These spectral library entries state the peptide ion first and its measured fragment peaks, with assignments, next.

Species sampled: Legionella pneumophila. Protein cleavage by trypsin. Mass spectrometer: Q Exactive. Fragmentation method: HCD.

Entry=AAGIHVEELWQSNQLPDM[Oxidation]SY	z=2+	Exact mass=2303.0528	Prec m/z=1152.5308
mass	Abund	Ion
1676.838	13	b15
1659.815	3	b15-NH3
1563.755	7	b14
1435.696	3	b13
1255.593	2
1234.621	8	b11
1106.563	9	b10
1037.489	3
920.483	15	b9
911.376	3
892.490	3	a9
884.405	3
807.399	9	b8
741.312	13	y6
707.288	7
678.357	4	b7
677.315	2	y6-CH4SO
628.228	100	y5
610.218	9	y5-H2O
592.261	3
564.230	15	y5-CH4SO
549.315	6	b6
546.219	3
537.237	3
531.175	3	y4
521.224	4
465.163	5
450.246	4	b5
447.154	14	internal PDM[Oxidation]S
429.143	7
427.254	5
424.154	6
416.148	8	y3
406.197	4
398.138	4	y3-H2O
380.156	3
371.192	5
360.122	25	internal PDM[Oxidation]
328.187	7
302.362	3
296.124	4
295.111	3
279.134	7
263.139	6
263.070	4	internal DM[Oxidation]
243.134	6	internal EL
242.150	6	internal QL
235.074	3	internal M[Oxidation]S
229.155	5
229.118	2	internal VE
228.134	4
215.139	4	internal EL-CO
215.103	3
214.455	4
213.160	5
213.087	7	internal PD
205.097	2
185.165	4
166.086	3
159.092	3	immonium W
136.076	4	immonium Y
129.102	3
120.081	6
101.071	3	immonium Q
Match probability: 0.99

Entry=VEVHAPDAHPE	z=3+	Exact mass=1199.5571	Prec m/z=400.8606
mass	Abund	Ion
857.392	6
736.328	24	y7
703.364	26
665.291	35	y6
632.326	15
629.280	7
601.320	7
601.286	5
589.302	8
536.284	5	b5
526.252	5
492.221	17
488.255	23
487.288	5
465.246	9	b4
464.226	6
453.210	12	y4
437.251	6	a4
437.215	16	internal EVHA
437.197	16	y8^2+
421.184	30	internal HAPD
419.204	13
413.167	15
393.189	18
388.256	6
384.261	6
366.178	24	internal EVH
348.167	16	internal EVH-H2O
343.681	8
333.148	5	y6^2+
308.172	11	internal VHA
302.366	13
298.140	5
275.172	5
263.106	13
258.145	6
245.114	100	y2
237.135	18
233.127	5	b4^2+
229.119	11	b2
220.108	5
212.880	5
212.876	7
212.871	11
212.863	11
209.140	6
209.104	28
201.124	34	a2
199.181	8
199.108	11
183.113	6
181.109	8
175.119	23
173.129	5
171.113	9
169.097	13
166.061	8
147.113	15
141.102	15
130.087	9
129.103	19
110.072	67	immonium H
102.056	6	immonium E
101.072	5
Match probability: 0.99

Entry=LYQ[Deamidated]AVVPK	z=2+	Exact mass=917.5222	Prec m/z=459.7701
mass	Abund	Ion
805.447	20	y7
805.346	1
787.340	7
717.390	2
659.301	5
642.383	40	y6
624.372	5
576.304	2	b5
562.288	4
534.293	3
513.341	15	y5
477.235	2	b4
463.220	12	internal YQ[Deamidated]AV
442.304	3	y4
435.225	3
406.197	3	b3
399.224	8	internal Q[Deamidated]AVV
381.214	1
380.677	1
371.229	3
364.151	7	internal YQ[Deamidated]A
353.218	2
343.234	13	y3
333.193	2
330.154	2
302.364	10
300.156	26	internal Q[Deamidated]AV
293.114	5	internal YQ[Deamidated]
282.145	4
277.155	18	b2
270.182	2	internal AVV
265.119	3	internal YQ[Deamidated]-CO
260.197	2
254.150	2
249.160	84	a2
244.166	100	y2
242.151	2
233.165	2
230.078	3
226.155	13	y2-H2O
226.119	2
225.123	2
225.043	2
213.160	2
201.124	4
201.087	6	internal Q[Deamidated]A
199.181	2
197.129	4	internal VP
185.165	2
182.082	2
175.119	4
173.129	4
171.113	4	internal AV
158.060	2
147.113	12	y1
136.076	81	immonium Y
131.118	2
130.087	4	y1-NH3
129.103	12	y1-H2O
120.081	9
115.087	2
110.072	4
102.056	2
101.108	1	immonium K
Match probability: 0.99

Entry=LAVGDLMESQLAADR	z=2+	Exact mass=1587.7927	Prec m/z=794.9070
mass	Abund	Ion
1305.610	25	y12
1133.561	11	y10
1020.477	35	y9
982.568	35
957.598	14
889.436	24	y8
845.472	11
777.320	64
760.394	19	y7
716.430	12
713.347	15
614.387	31
603.345	11
600.263	12
583.236	10
572.340	14
545.304	10	y5
465.282	21
460.182	10
444.187	23
426.177	13
378.166	13
334.139	100
318.145	16
302.361	10
286.139	11
279.170	33
279.097	15
272.124	14
263.139	13
261.160	33
251.102	19
247.111	11
242.150	18
233.165	31
229.154	37
228.134	20
219.149	11
215.139	31
214.481	12
211.144	18
205.097	14
201.123	27
197.128	12
188.070	13
187.144	14
185.165	11
185.128	43	b2
183.149	11
182.081	11
175.119	17	y1
175.087	11
173.128	16
171.113	10
169.086	12
166.086	19
159.092	11
157.134	16	a2
147.113	11
136.076	42
129.102	37
123.081	11
120.081	40
110.072	21
Match probability: 0.99